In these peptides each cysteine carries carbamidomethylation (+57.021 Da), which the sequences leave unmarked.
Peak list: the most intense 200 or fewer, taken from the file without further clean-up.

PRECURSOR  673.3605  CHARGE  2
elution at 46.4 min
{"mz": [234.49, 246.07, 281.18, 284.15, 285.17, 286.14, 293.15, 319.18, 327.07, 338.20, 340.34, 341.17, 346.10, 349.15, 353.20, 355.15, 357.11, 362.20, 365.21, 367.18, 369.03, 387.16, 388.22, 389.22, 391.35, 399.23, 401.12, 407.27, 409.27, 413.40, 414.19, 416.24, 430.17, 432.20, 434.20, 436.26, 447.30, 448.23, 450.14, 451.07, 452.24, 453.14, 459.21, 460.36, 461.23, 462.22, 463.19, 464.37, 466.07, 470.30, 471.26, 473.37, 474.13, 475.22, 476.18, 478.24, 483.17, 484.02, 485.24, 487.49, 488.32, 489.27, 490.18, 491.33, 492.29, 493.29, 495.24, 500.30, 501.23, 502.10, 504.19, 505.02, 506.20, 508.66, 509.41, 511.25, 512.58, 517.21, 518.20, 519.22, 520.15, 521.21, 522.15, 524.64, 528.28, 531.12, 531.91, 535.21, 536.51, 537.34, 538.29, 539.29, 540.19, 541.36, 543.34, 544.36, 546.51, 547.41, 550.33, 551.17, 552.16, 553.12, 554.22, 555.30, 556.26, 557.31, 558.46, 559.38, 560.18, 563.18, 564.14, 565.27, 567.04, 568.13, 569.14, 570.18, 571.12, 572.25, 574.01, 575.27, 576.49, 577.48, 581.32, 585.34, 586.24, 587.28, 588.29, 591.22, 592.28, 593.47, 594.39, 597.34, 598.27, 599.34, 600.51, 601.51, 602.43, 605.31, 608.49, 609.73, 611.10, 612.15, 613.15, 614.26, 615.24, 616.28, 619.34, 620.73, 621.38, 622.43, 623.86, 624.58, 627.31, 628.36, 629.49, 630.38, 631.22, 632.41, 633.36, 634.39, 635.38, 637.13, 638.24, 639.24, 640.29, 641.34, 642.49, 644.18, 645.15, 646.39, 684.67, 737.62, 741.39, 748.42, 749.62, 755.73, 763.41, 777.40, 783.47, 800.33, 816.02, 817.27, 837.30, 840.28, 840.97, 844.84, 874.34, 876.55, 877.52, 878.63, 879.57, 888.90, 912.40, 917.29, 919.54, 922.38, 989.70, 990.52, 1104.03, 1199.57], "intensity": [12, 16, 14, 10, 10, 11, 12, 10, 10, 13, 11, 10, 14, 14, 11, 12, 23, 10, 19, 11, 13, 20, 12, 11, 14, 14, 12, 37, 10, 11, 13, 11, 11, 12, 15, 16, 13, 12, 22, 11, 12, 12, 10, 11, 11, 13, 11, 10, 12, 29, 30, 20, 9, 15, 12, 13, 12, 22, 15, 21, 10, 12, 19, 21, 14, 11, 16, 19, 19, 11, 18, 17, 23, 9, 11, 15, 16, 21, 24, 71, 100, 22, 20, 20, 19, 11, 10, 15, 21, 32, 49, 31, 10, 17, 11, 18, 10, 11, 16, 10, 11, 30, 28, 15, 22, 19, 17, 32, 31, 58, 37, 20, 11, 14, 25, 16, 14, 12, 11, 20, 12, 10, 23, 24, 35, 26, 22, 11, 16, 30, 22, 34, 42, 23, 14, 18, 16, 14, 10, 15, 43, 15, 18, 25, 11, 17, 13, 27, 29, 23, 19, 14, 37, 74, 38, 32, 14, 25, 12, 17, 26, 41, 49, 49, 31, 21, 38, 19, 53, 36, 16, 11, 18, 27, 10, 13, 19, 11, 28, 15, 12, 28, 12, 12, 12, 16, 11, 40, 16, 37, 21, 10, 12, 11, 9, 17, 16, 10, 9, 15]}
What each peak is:
- b3, 357.11
- y3, 407.27
- b4-H2O, 452.24
- b4, 470.30
- y4, 506.20
- y10 2+, 559.38
- y5, 563.18
- b5-NH3, 581.32
- b5, 598.27
- y6, 634.39
- y7, 748.42
- b7, 783.47
- y8, 876.55
- y8 iso1, 877.52
- b11, 1199.57
Possible sequences:
#1 DLQLQNAGVM[Oxidation]IK, 90%
Modified residues: oxidation on M10; Intensity explained: 11%; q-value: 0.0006

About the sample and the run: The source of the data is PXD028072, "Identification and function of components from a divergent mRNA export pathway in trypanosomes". Sample species: Trypanosoma cruzi Dm28c. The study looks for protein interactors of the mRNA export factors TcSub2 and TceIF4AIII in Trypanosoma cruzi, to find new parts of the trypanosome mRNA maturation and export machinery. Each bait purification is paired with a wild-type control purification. The sample: strain: Dm28c; genotype: wild type. Protease used: trypsin. The experiment used LTQ Orbitrap XL ETD as its mass spectrometer. Fragment masses are of low resolution, good to about 0.5 m/z.